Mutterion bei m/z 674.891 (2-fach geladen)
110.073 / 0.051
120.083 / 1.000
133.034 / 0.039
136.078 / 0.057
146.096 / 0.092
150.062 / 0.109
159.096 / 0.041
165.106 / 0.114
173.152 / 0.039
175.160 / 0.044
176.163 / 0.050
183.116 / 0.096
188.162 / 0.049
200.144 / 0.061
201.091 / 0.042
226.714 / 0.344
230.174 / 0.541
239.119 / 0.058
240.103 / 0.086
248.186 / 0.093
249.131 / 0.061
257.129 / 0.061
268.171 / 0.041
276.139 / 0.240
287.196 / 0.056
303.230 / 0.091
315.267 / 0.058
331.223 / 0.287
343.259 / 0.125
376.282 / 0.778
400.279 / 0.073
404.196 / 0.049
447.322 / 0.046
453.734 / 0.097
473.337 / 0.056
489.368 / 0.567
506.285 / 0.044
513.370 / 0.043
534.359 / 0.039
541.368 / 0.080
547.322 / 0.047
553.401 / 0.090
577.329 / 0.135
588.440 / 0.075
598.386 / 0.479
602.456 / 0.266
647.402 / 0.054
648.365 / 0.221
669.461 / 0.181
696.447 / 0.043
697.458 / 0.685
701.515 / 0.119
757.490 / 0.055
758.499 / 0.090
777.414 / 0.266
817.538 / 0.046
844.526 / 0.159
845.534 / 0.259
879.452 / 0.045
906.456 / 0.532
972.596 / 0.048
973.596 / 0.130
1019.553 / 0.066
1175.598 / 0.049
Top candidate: [TMT6plex]-TPLGVFQQVM
Estimated probability: 0.99
Formula: C59[13C]4H102N13[15N]O16S
Explained intensity: 39%
Bond coverage: 8 of 9
Precursor neutral mass: 1347.767 Da
Stretches of unproven order: P2-L3
Matched peaks: 150.06 is y1 | 249.13 is y2 | 331.22 is b1 | 541.37 is b3 | 598.39 is b4 | 697.46 is b5 | 844.53 is b6 | 972.60 is b7 | 303.23 is a1 | 400.28 is a2 | 513.37 is a3 | 669.46 is a5 | 268.17 is PLG internal | 404.20 is FQQ internal | 120.08 is imm. F | 230.17 is intact tag

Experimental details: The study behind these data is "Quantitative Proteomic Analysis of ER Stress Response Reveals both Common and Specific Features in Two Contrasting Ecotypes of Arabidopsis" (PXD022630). This sample is of Arabidopsis thaliana origin. Enzymatic digestion was performed using trypsin. The spectra come from Q Exactive, and fragmentation was by HCD.